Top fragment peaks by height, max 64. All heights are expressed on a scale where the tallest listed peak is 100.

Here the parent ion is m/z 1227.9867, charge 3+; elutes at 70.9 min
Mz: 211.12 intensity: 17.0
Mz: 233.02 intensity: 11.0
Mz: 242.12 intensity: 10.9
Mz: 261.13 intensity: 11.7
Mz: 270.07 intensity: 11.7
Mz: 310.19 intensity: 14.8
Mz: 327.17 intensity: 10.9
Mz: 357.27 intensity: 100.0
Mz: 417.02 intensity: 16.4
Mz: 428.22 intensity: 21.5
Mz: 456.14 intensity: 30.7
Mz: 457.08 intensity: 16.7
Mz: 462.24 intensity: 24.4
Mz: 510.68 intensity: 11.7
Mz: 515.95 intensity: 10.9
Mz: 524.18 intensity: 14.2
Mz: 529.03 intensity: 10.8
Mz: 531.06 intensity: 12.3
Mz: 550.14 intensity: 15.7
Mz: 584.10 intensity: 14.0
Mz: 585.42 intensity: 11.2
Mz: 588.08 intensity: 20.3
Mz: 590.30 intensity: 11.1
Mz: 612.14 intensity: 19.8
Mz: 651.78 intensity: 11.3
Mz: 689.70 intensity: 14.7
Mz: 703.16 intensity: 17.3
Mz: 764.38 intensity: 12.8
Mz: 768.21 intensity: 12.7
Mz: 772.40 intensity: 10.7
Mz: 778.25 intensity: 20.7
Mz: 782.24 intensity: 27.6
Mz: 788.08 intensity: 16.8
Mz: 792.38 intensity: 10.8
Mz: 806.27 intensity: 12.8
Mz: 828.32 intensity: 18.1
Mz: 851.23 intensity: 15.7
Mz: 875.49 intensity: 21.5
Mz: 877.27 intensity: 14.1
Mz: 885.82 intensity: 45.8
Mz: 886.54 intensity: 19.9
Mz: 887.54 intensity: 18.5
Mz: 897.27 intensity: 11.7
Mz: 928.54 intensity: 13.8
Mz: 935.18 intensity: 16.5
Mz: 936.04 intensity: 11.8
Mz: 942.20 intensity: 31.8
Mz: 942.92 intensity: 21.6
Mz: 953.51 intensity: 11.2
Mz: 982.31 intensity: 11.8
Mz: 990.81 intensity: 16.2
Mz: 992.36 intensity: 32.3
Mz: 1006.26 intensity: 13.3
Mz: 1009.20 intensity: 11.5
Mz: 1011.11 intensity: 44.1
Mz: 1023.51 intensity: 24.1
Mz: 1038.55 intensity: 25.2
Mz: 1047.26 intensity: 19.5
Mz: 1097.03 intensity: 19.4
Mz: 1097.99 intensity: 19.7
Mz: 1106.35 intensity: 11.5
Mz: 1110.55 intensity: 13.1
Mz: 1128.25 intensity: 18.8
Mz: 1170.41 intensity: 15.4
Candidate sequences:
  KLADALGITDEDFHEDLPIVFGSTGIWTAIVPLK | 90%
Calculated mass: 3680.9342 Da
Precursor error: +1.1 ppm
Backbone bonds with an ion: 12 of 33
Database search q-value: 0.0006
Protein match: Uncharacterized isomerase YfhB (yfhB, O31570)
Protein's organism: Bacillus subtilis
Neutral mass: 3680.938 Da
Marked peaks: 357.27 = y3 | 456.14 = y4 | 242.12 = b2 | 428.22 = b4 | 612.14 = b6 | 782.24 = b8 | 828.32 = b15 2+ | 885.82 = b16 2+ | 942.20 = b17 2+ | 990.81 = b18 2+ | 1097.03 = b20 2+ | 1170.41 = b21 2+ | 1023.51 = y9-NH3 | 1110.55 = b11-NH3 | 1038.55 = b19-H2O 2+ or b29 3+

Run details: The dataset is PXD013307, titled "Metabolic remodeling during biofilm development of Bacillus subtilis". Species sampled: Bacillus subtilis subsp. subtilis NCIB 3610 = ATCC 6051 = DSM 10. Sample details: strain: NCIB 3610; material: pellicle biofilm cells; time: 32 h. Digestion protease: trypsin. The peptide ions were fragmented by HCD. Expect fragment mass errors of up to 0.5 m/z.